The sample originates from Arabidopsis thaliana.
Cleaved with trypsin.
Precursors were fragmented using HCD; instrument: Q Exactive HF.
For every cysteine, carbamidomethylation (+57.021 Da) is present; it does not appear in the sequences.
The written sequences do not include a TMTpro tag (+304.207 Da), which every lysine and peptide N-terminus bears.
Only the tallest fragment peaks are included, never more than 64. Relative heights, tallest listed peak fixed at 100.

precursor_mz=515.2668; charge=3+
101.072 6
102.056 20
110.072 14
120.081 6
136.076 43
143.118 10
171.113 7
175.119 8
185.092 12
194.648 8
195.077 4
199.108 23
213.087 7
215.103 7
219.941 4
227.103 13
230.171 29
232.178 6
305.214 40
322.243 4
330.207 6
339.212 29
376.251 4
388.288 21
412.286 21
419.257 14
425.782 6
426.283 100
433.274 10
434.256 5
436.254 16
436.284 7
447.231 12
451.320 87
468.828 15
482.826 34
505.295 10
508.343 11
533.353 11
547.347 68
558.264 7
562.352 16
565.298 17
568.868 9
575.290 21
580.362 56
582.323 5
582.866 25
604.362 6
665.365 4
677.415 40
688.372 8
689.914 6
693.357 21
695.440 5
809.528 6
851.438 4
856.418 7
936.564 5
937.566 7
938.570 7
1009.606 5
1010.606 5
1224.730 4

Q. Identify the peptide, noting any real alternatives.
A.
- MEQYIQGQSR, 99%

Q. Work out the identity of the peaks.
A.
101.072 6 immonium Q
102.056 20 immonium E
110.072 14 ?
120.081 6 ?
136.076 43 immonium Y
143.118 10 ?
171.113 7 ?
175.119 8 y1
185.092 12 ?
194.648 8 ?
195.077 4 ?
199.108 23 ?
213.087 7 ?
215.103 7 ?
219.941 4 ?
227.103 13 ?
230.171 29 ?
232.178 6 ?
305.214 40 intact tag
322.243 4 ?
330.207 6 ?
339.212 29 ?
376.251 4 ?
388.288 21 ?
412.286 21 ?
419.257 14 ?
425.782 6 ?
426.283 100 ?
433.274 10 ?
434.256 5 ?
436.254 16 b1
436.284 7 ?
447.231 12 y4
451.320 87 ?
468.828 15 ?
482.826 34 ?
505.295 10 ?
508.343 11 ?
533.353 11 ?
547.347 68 ?
558.264 7 y5-NH3
562.352 16 ?
565.298 17 b2
568.868 9 ?
575.290 21 y5
580.362 56 ?
582.323 5 ?
582.866 25 ?
604.362 6 ?
665.365 4 a3
677.415 40 ?
688.372 8 y6
689.914 6 ?
693.357 21 b3
695.440 5 ?
809.528 6 ?
851.438 4 y7
856.418 7 b4
936.564 5 ?
937.566 7 ?
938.570 7 ?
1009.606 5 ?
1010.606 5 ?
1224.730 4 ?

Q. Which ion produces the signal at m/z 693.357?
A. That peak, m/z 693.357, is b3: the first 3 residues (MEQ), charge 1+.

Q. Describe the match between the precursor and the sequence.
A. A theoretical m/z of 515.2668 puts the error at 0.0 ppm.